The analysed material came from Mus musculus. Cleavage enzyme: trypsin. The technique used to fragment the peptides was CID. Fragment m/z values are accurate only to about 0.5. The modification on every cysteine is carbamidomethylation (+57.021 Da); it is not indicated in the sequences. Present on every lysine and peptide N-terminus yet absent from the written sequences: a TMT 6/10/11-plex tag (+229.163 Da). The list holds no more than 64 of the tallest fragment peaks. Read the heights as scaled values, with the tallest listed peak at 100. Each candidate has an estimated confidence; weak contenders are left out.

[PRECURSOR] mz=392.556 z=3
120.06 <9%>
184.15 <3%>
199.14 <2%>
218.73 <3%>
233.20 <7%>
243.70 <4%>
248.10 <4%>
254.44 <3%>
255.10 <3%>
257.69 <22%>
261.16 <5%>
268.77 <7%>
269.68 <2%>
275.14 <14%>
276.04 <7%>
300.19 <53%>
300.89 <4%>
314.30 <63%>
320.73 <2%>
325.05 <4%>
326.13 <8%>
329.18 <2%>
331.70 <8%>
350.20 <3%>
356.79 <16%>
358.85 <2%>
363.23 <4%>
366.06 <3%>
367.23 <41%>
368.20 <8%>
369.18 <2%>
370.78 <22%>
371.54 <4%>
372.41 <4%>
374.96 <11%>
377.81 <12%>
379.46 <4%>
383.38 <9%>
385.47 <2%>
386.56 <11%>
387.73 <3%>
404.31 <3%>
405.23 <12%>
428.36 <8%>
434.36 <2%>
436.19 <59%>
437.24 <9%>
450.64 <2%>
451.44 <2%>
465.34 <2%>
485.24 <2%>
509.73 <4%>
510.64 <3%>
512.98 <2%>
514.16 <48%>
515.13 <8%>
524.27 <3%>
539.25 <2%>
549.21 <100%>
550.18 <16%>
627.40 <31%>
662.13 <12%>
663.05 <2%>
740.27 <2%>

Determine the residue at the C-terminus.
R, that is, arginine.

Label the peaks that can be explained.
120.06 [immonium F], 257.69 [b2(2+)], 275.14 [y4(2+)], 314.30 [b3(2+)], 331.70 [y5(2+)], 367.23 [b1], 368.20 [b1 M+1], 370.78 [b4(2+)], 386.56 [p-H2O(3+)], 405.23 [y6(2+)], 436.19 [y3], 437.24 [y3 M+1], 514.16 [b2], 515.13 [b2 M+1], 549.21 [y4], 550.18 [y4 M+1], 627.40 [b3]

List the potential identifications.
HFLICTR
Estimated confidence: very strong
Other possibilities: none